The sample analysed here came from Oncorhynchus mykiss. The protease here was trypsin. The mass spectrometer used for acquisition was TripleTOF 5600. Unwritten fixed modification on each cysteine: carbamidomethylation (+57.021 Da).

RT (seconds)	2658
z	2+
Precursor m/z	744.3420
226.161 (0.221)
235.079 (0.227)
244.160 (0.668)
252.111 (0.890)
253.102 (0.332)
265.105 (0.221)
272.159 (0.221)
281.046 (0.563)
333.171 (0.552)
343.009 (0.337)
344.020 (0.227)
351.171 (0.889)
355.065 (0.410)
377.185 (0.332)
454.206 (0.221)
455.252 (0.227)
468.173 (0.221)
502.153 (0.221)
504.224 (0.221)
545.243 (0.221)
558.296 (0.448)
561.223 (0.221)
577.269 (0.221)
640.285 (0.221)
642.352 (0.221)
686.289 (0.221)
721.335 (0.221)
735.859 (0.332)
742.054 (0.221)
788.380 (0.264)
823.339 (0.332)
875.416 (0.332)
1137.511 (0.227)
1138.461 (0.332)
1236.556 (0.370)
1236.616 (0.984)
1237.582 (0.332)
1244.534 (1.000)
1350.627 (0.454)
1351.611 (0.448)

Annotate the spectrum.
y2 +PK (244.16), y5 +WGA (558.30), y7 +TE (788.38), y8 +S (875.42), y10 +MM (1137.51), y11 +V (1236.56), y12 +N (1350.63), b2 +HN (252.11), b3 +V (351.17), b11 (1244.53), b2-NH3 (235.08), b3-H2O (333.17)

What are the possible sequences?
HNVMMSTEWGAPK (almost certain, 99%)

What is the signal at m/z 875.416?
m/z 875.416 = y8; the last 8 residues (STEWGAPK), charge 1+.

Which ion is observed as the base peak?
Peak at m/z 1244.534, assigned b11: the first 11 residues (HNVMMSTEWGA), charge 1+.

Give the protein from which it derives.
Methanethiol oxidase (GSONMT00049150001, A0A060XQH4), residues 247 to 259 (shared; other genes: 5).

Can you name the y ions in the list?
y2, y5, y7, y8, y10, y11 and y12.